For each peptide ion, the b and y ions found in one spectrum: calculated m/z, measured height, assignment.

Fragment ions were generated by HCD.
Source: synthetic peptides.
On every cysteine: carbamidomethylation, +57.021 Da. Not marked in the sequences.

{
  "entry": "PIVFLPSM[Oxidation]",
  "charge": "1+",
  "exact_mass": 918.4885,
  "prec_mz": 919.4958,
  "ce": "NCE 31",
  "MZ": [166.053,211.144,253.085,310.213,350.138,457.281,463.222,570.365,667.418],
  "i": [8,42,12,70,100,87,22,25,4],
  "annotation": ["y1","b2","y2","b3","y3","b4","y4","b5","b6"]
}

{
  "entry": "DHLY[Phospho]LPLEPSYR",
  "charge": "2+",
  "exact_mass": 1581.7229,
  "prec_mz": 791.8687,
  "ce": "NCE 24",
  "MZ": [175.119,253.093,338.182,366.177,522.267,609.207,651.310,665.826,722.291,734.355,764.394,861.446,932.428,974.531,1061.470,1217.560,1330.644],
  "i": [5,64,3,37,69,44,20,6,75,36,5,100,13,35,43,42,43],
  "annotation": ["y1","b2","y2","b3","y4","b4","y5","y10++","b5","y11++","y6","y7","b7","y8","b8","y9","y10"]
}

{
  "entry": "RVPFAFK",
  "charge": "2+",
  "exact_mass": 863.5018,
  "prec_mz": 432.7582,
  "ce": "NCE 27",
  "MZ": [147.113,256.177,286.171,294.181,365.218,500.298,512.287,571.335,609.340,708.408,718.404],
  "i": [49,7,3,36,6,22,2,100,7,2,61],
  "annotation": ["y1","b2","b5++","y2","y3","b4","y4","b5","y5","y6","b6"]
}

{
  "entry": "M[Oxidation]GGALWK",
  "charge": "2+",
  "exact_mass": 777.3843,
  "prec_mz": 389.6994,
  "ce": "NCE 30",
  "MZ": [147.113,205.064,262.086,333.123,333.192,446.207,446.276,517.313,574.335,631.356],
  "i": [100,17,9,15,71,6,22,12,30,62],
  "annotation": ["y1","b2","b3","b4","y2","b5","y3","y4","y5","y6"]
}